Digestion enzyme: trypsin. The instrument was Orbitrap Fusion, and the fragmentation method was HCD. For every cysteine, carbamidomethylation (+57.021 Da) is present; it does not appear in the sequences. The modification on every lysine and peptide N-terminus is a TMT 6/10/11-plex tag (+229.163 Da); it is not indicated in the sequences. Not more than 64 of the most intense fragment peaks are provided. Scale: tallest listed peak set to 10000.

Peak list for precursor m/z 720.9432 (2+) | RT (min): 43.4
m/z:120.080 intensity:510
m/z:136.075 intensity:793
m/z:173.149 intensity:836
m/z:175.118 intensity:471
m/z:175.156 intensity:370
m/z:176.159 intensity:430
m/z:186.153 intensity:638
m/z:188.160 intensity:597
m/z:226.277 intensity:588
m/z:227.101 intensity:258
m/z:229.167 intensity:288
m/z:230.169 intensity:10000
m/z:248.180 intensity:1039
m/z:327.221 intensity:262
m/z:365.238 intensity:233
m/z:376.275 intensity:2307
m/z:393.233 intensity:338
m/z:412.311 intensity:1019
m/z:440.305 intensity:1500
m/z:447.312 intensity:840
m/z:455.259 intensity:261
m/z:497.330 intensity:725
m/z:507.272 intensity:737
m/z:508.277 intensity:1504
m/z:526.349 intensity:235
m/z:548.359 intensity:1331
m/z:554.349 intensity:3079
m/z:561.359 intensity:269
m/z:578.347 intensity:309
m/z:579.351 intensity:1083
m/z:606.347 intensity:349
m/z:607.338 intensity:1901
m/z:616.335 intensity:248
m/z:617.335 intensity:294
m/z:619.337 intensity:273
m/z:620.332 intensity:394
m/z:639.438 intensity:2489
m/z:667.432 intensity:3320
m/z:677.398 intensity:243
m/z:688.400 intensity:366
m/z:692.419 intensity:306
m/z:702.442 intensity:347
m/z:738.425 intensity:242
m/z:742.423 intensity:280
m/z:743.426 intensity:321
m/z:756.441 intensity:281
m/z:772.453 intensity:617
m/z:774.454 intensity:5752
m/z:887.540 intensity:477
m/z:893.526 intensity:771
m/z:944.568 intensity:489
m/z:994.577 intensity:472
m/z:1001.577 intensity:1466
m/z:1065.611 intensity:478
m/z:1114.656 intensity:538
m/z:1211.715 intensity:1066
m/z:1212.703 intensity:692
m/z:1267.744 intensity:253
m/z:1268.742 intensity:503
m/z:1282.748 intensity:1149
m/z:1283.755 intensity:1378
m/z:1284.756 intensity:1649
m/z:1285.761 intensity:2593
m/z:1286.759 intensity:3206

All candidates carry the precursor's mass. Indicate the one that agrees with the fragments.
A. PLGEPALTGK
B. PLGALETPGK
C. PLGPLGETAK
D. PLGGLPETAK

Pick D, PLGGLPETAK. Matching the b and y ions to the spectrum gives 8 for A, 8 for B, 13 for C and 17 for D.

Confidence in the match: 0.99
Peak labels: whole tag (230.17) | b1 (327.22) | y1 (376.28) | a2 (412.31) | b2 (440.31) | y2 (447.31) | b3 (497.33) | y3 (548.36) | b4 (554.35) | a5 (639.44) | b5 (667.43) | y4 (677.40) | y5-H2O (756.44) | y5 (774.45) | y6 (887.54) | b7 (893.53) | y7 (944.57) | b8 (994.58) | y8 (1001.58) | b9 (1065.61) | y9 (1114.66)